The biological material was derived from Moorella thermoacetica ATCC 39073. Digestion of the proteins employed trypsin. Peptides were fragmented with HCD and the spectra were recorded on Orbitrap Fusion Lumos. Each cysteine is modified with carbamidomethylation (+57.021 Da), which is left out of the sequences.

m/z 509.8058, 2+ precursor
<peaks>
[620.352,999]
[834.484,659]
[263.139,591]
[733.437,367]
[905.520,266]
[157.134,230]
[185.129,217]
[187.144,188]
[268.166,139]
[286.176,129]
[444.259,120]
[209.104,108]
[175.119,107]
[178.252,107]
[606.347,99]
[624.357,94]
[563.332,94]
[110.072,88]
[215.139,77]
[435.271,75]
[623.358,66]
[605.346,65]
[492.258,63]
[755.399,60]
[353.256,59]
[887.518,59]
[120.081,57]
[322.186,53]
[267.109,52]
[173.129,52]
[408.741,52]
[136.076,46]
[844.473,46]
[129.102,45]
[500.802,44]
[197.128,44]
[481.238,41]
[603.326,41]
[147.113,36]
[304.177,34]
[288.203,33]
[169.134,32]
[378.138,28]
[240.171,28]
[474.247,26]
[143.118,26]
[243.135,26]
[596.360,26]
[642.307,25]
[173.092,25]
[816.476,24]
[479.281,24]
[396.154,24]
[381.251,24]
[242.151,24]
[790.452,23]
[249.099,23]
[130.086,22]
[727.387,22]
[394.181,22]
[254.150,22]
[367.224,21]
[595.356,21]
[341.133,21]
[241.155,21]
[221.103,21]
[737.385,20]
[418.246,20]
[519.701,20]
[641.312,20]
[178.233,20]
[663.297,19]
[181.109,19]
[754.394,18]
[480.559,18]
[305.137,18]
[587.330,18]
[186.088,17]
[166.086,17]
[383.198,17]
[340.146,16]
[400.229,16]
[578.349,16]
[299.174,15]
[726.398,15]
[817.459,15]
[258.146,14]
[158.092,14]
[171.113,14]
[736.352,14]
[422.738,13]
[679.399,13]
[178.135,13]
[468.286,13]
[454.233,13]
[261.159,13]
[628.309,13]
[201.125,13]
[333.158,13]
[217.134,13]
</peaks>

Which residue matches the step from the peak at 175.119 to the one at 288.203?
For a gap of 113.084, the match is leucine or isoleucine (L/I), with residue mass 113.084.

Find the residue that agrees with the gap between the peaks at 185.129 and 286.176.
Gap: 101.047 | Match: threonine (T) | Residue mass: 101.048

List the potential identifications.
{"LATLGQFLR": "99%"}

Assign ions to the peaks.
ion	m/z
F immonium	120.081
int(LG-28)	143.118
a2	157.134
y1-17	158.092
int(LG)	171.113
int(AT)	173.092
y1	175.119
b2	185.129
int(GQ)	186.088
int(TL-28)	187.144
int(TL-18)	197.128
int(TL)	215.139
int(FL)	261.159
b3-18	268.166
b3	286.176
y2	288.203
int(LGQ)	299.174
int(GQF)	333.158
y6(2+)	367.224
b4-18	381.251
y7-18(2+)	408.741
y3-17	418.246
y3	435.271
y8-18(2+)	444.259
parent-18(2+)	500.802
y4	563.332
y5-17	603.326
y5	620.352
y6	733.437
y7-18	816.476
y7-17	817.459
y7	834.484
y8-18	887.518
y8	905.520